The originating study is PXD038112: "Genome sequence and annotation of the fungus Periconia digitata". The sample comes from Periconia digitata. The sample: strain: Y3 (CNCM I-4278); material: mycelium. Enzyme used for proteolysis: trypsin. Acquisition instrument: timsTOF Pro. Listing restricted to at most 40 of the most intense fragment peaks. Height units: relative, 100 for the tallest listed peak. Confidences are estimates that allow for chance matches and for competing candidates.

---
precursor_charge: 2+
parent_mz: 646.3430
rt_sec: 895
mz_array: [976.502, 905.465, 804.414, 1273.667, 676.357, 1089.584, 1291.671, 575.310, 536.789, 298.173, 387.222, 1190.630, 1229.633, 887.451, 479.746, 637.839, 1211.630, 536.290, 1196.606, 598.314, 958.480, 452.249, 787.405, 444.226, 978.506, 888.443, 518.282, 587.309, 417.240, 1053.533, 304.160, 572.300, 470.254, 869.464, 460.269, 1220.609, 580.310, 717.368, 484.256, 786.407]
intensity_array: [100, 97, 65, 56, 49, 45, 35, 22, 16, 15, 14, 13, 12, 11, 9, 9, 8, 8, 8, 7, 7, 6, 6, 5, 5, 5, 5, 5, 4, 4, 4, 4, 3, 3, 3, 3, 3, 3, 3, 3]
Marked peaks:
- 298.17: b3-H2O
- 304.16: y2
- 387.22: b4
- 417.24: y3
- 444.23: y8-H2O(2+)
- 470.25: b5-H2O
- 479.75: y9-H2O(2+)
- 536.29: y10-H2O(2+)
- 536.79: y10-NH3(2+)
- 575.31: y5
- 587.31: y11-NH3(2+)
- 598.31: b6-H2O
- 676.36: y6
- 717.37: b7
- 786.41: y7-H2O
- 804.41: y7
- 887.45: y8-H2O
- 888.44: y8-NH3
- 905.47: y8
- 958.48: y9-H2O
- 976.50: y9
- 1089.58: y10
- 1190.63: y11
- 1291.67: precursor
Top candidate: TTLATQTGTLER
Probability: 99%
Modified residues: none
Precursor error: -5.0 ppm
Explained intensity: 80%
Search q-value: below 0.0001
Precursor neutral mass: 1290.671 Da
Order taken from the database: G8-T9, E11-R12